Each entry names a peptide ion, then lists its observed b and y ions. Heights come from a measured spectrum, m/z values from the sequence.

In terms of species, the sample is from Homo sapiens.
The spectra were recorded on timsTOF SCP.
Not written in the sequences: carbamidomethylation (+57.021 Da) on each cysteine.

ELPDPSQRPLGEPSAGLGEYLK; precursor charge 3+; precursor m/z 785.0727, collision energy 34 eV
340.187 666 b3
455.214 585 b4
517.779 999 y10++
715.880 715 y14++
722.408 455 y6
779.430 447 y7
850.467 479 y8
857.960 804 y16++
901.476 723 y17++
923.458 699 b8
937.499 357 y9
950.002 877 y18++
1007.516 447 y19++
1034.552 512 y10
1056.042 820 y20++

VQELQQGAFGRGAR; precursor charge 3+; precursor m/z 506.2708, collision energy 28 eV
303.178 343 y3
357.177 502 b3
367.706 447 y7++
396.217 487 y8++
460.246 472 y9++
470.261 278 b4
524.276 800 y10++
580.818 646 y11++
598.320 422 b5
636.328 696 b12++
645.339 999 y12++
663.369 204 y6
709.368 606 y13++
726.378 447 b6
734.406 268 y7
791.427 358 y8
919.486 204 y9
1047.544 408 y10

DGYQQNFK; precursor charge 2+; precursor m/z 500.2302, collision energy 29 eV
294.181 232 y2
336.119 139 b3
408.224 999 y3
464.178 255 b4
536.283 799 y4
592.236 266 b5
664.341 628 y5
706.279 261 b6
827.405 374 y6
853.348 156 b7
884.426 235 y7

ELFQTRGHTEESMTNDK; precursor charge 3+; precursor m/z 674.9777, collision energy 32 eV
243.134 825 b2
376.183 673 y3
390.202 798 b3
485.249 999 b8++
535.773 985 b9++
600.294 590 b10++
608.271 562 y5
664.815 721 b11++
695.303 361 y6
702.812 791 y12++
708.331 402 b12++
753.336 305 y13++
773.851 597 b13++
817.365 375 y14++
824.345 673 y7
824.375 603 b14++
832.431 375 b7
890.900 833 y15++
938.910 721 b16++
953.388 444 y8
969.490 194 b8
1054.436 458 y9

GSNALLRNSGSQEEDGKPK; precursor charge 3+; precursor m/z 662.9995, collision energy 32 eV
259.104 440 b3
330.141 992 b4
443.225 999 b5
544.309 739 y5
593.302 739 b12++
673.352 460 y6
772.887 673 y14++
802.394 420 y7
826.453 166 b8
829.429 753 y15++
864.947 706 y16++
921.969 679 y17++
930.453 67 y8
1074.506 400 y10

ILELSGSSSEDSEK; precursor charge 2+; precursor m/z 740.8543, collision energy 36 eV
227.175 417 b2
276.155 523 y2
356.218 999 b3
363.187 316 y3
469.302 346 b4
478.214 362 y4
556.334 447 b5
607.257 426 y5
694.289 392 y6
700.388 228 b7
781.321 308 y7
868.353 379 y8
925.375 371 y9
1012.407 729 y10
1125.491 160 y11
1254.533 169 y12

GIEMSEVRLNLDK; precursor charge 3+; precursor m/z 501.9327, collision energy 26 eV
262.140 728 y2
300.155 906 b3
375.224 719 y3
429.264 872 y7++
537.301 847 y9++
602.351 390 y5
602.821 847 y10++
667.343 999 y11++
679.343 728 b12++
746.339 737 b7
857.520 703 y7
986.563 593 y8
1073.595 694 y9

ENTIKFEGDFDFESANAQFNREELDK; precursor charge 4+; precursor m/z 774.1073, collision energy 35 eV
262.140 999 y2
345.140 639 b3
375.224 393 y3
452.230 606 y7++
504.266 466 y4
517.743 773 b9++
589.794 626 y9++
648.791 839 b11++
682.334 726 y11++
717.852 599 y12++
733.388 739 b6
761.368 733 y13++
825.890 699 y14++
862.430 639 b7
899.424 746 y15++
919.452 366 b8
956.937 493 y16++
958.421 646 b17++
1034.479 366 b9
1050.521 353 y8
1296.574 273 b11

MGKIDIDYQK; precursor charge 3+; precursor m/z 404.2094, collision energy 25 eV
275.171 590 y2
333.676 726 y5++
391.190 210 y6++
430.248 511 b4
438.235 659 y3
447.732 562 y7++
511.779 818 y8++
540.290 647 y9++
545.275 386 b5
553.262 999 y4
658.359 607 b6
666.346 641 y5
773.386 216 b7
781.373 874 y6
894.457 863 y7

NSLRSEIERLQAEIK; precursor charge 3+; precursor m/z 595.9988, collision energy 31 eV
202.082 333 b2
260.197 355 y2
460.277 240 y4
471.267 471 b4
493.785 506 y8++
543.289 413 b9++
550.327 262 y9++
558.299 324 b5
599.831 386 b10++
658.364 431 y11++
663.860 524 b11++
687.342 311 b6
699.378 431 b12++
763.900 999 b13++
800.426 240 b7
820.442 377 b14++
929.469 262 b8

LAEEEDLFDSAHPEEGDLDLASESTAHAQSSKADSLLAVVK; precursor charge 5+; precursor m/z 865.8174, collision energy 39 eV
314.171 956 b3
679.299 376 b12++
687.283 777 b6
777.436 743 y15++
812.954 999 y16++
1015.032 615 y20++
1050.550 785 y21++
1107.092 282 y22++
1164.606 196 y23++

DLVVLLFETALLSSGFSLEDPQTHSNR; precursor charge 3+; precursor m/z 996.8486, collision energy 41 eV
427.255 440 b4
540.339 999 b5
653.423 401 b6
744.347 378 y13++
831.379 807 y15++
929.534 344 b8
979.982 626 y18++
1030.506 474 y19++
1030.582 344 b9
1095.027 457 y20++
1331.180 610 y24++

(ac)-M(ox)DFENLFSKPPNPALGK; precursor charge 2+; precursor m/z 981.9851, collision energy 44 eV
305.080 786 b2
317.218 796 y3
485.308 601 y5
581.191 527 b4
599.351 731 y6
695.234 999 b5
793.457 537 y8
808.318 509 b6
921.552 740 y9
955.387 490 b7
1008.584 703 y10
1382.779 601 y13